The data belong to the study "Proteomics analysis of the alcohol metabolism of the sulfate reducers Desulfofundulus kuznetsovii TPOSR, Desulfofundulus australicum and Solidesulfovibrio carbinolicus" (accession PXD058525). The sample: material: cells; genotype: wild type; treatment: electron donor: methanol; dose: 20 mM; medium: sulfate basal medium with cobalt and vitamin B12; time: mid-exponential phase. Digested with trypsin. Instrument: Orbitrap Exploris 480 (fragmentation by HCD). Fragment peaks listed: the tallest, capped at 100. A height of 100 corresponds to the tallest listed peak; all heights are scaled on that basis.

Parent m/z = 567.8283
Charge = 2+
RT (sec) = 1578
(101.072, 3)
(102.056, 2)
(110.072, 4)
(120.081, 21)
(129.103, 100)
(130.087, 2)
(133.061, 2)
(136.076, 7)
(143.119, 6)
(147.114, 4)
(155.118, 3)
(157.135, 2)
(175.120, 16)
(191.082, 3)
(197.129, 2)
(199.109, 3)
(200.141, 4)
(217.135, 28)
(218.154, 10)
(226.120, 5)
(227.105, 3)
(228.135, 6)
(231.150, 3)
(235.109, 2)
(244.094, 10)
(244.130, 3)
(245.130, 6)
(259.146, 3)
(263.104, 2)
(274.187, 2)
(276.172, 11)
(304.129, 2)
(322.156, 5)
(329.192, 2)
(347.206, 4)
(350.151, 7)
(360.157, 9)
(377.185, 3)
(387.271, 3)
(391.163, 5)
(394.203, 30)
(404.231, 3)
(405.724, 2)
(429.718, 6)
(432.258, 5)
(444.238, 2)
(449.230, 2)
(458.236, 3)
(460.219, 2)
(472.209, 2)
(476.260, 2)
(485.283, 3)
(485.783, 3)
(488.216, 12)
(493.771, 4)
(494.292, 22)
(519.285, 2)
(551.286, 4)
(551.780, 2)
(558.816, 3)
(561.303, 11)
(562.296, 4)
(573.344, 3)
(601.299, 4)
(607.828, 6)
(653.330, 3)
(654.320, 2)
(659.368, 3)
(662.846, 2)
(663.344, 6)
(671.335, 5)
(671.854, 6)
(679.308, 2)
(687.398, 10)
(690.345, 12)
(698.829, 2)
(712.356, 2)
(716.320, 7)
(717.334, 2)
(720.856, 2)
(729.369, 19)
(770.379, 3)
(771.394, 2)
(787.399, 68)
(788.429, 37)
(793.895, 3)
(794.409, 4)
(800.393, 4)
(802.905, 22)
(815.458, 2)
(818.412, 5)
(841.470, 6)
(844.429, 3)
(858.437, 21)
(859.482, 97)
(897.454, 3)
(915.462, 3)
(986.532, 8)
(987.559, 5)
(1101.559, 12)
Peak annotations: 120.081: F immonium, 175.120: y1, 259.146: b2-NH3, 274.187: y2, 276.172: b2, 329.192: b3-H2O, 347.206: b3, 387.271: y3, 485.283: y8-H2O(2+), 485.783: y8-NH3(2+), 494.292: y8(2+), 558.816: precursor-H2O(2+), 562.296: b5, 573.344: y4, 687.398: y5, 788.429: y6, 841.470: y7-H2O, 844.429: b7-NH3, 859.482: y7, 987.559: y8
Best candidate: FKATNWLVR (firm, 99%)
Modifications: none
Monoisotopic mass: 1133.6346 Da
Precursor mass error: +6.6 ppm
Matched intensity: 30%
Cleavages seen: 8 of 8
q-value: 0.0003
Probably mixed in: AGPDFIDPGHHALAAGR [z=3] - 226.120: b3, 488.216: b5, 601.299: b6, 716.320: b7, 986.532: y10, 1101.559: y11